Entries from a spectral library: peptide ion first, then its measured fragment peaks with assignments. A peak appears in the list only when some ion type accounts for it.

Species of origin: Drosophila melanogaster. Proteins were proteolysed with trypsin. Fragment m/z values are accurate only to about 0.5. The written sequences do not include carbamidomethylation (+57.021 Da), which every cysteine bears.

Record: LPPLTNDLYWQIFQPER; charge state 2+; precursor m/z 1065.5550
m=401.15 h=21 y(3)
m=402.25 h=5 y(3) isotope
m=511.32 h=3 y(4)-H2O
m=512.33 h=3 y(4)-NH3
m=529.32 h=8 y(4)
m=636.47 h=2 b(6)
m=676.31 h=24 y(5)
m=677.28 h=12 y(5) isotope
m=733.31 h=3 b(7)-H2O
m=789.45 h=12 y(6)
m=790.49 h=7 y(6) isotope
m=847.51 h=4 b(8)-NH3
m=864.56 h=7 b(8)
m=865.56 h=5 b(8) isotope
m=917.47 h=21 y(7)
m=918.47 h=9 y(7) isotope
m=960.89 h=18 y(15)++
m=1009.33 h=100 y(16)++
m=1027.57 h=14 b(9)
m=1028.62 h=8 b(9) isotope
m=1086.47 h=2 y(8)-NH3
m=1103.59 h=25 y(8)
m=1104.58 h=21 y(8) isotope
m=1213.65 h=8 b(10)
m=1214.66 h=6 b(10) isotope
m=1266.56 h=22 y(9)
m=1267.66 h=20 y(9) isotope
m=1323.76 h=2 b(11)-H2O
m=1324.65 h=4 b(11)-NH3
m=1325.71 h=2 b(11)-NH3 isotope
m=1341.66 h=5 b(11)
m=1379.75 h=17 y(10)
m=1380.73 h=11 y(10) isotope
m=1437.80 h=2 b(12)-NH3
m=1438.88 h=2 b(12)-NH3 isotope
m=1454.72 h=11 b(12)
m=1583.89 h=2 b(13)-H2O
m=1601.84 h=8 b(13)
m=1602.79 h=8 b(13) isotope
m=1608.79 h=5 y(12)
m=1709.78 h=6 y(13)
m=1710.80 h=8 y(13) isotope
m=1712.82 h=9 b(14)-NH3
m=1713.94 h=5 b(14)-NH3 isotope
m=1729.81 h=25 b(14)
m=1730.84 h=20 b(14) isotope
m=1822.84 h=3 y(14)
m=1902.94 h=4 y(15)-NH3
m=1903.88 h=3 y(15)-NH3 isotope
m=1919.98 h=22 y(15)
m=1920.87 h=30 y(15) isotope
Confidence in the match: 0.99